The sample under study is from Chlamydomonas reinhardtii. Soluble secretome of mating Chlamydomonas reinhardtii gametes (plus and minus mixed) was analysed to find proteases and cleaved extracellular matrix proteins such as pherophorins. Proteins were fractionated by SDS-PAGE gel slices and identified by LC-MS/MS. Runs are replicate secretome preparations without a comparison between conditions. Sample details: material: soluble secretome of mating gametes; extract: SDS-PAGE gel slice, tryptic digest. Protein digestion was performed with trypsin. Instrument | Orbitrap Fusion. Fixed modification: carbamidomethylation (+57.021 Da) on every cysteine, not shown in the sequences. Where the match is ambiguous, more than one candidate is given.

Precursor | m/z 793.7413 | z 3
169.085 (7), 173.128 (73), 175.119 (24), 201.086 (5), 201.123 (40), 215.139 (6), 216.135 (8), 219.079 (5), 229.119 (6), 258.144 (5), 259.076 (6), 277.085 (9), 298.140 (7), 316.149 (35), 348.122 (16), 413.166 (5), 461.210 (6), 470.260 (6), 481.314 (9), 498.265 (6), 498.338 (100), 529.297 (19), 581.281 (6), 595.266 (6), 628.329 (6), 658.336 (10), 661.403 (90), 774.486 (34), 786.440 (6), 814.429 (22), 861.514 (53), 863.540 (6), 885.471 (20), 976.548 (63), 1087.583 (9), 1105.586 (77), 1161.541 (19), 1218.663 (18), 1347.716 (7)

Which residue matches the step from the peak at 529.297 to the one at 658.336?
The residue mass of glutamate (E) is 129.043, which matches the gap of 129.039.

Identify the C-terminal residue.
Arginine, R.

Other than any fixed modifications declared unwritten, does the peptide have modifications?
Affirmative: oxidation on M10.

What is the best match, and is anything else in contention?
SKEALEGVAM[+15.9949]ELEDSLYPLLR
Chance of being right: 99%

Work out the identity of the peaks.
internal-SL-CO 173.128, y1 175.119, internal-EA 201.086, internal-SL 201.123, b2 216.135, internal-AM[+15.9949] 219.079, internal-KE 258.144, internal-M[+15.9949]E-H2O 259.076, internal-M[+15.9949]E 277.085, internal-DSL-H2O 298.140, internal-DSL 316.149, internal-AM[+15.9949]E 348.122, y4-NH3 481.314, y4 498.338, b5 529.297, b11 2+ 581.281, b6 658.336, y5 661.403, y6 774.486, b8 814.429, y7 861.514, b9 885.471, y8 976.548, y9-H2O 1087.583, y9 1105.586, b11 1161.541, y10 1218.663, y11 1347.716